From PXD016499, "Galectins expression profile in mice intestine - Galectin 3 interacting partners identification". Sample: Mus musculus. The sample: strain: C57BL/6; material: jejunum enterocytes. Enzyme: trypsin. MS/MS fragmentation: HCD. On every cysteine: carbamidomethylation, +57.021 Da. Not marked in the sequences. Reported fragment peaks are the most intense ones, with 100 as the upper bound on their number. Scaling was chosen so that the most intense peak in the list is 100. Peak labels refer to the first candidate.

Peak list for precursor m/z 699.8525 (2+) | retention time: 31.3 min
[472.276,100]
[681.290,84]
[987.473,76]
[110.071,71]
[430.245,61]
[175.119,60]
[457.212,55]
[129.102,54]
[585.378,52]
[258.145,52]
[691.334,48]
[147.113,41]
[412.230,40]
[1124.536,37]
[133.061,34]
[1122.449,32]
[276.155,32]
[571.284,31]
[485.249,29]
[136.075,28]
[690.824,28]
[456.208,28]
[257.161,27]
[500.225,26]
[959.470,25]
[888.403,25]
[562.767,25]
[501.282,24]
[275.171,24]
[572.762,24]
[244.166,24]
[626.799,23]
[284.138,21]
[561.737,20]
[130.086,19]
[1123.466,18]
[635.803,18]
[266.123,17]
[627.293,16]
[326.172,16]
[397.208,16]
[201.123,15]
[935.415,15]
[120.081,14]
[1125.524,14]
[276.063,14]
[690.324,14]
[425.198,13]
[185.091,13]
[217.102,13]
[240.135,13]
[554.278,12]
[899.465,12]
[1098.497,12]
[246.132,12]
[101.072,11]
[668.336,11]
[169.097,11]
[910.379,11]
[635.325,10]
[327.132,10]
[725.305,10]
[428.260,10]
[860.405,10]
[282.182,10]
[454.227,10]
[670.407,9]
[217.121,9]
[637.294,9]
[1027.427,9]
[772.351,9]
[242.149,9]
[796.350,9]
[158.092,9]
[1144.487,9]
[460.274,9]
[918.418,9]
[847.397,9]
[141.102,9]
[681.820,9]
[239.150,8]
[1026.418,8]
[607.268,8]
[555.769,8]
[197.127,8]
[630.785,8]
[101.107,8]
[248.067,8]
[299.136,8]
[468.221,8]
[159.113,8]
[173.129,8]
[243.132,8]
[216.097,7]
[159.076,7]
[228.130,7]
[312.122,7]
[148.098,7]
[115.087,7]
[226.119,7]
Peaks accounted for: y1+ +K at 147.113, y2+ +Q at 275.171, y3+ +H at 412.230, y8+ at 899.465, b4+ at 500.225, b8+ at 888.403, b9+ +V at 987.473, b10+ +H at 1124.536, b10++ at 562.767, b11++ +Q at 626.799, y1-H2O+ at 129.102, y1-NH3+ at 130.086, y2-H2O+ at 257.161, y2-NH3+ at 258.145, a8+ at 860.405, prec-NH3++ at 691.334, imm(Q) at 101.072, imm(K) at 101.107, imm(H) at 110.071
Candidate peptides:
1. RMPDGSMLVHQK [0.90]
Elemental formula: C58H99N19O17S2 | Monoisotopic mass: 1397.6908 Da | Mass error: -0.2 ppm | Bonds covered: 5 of 11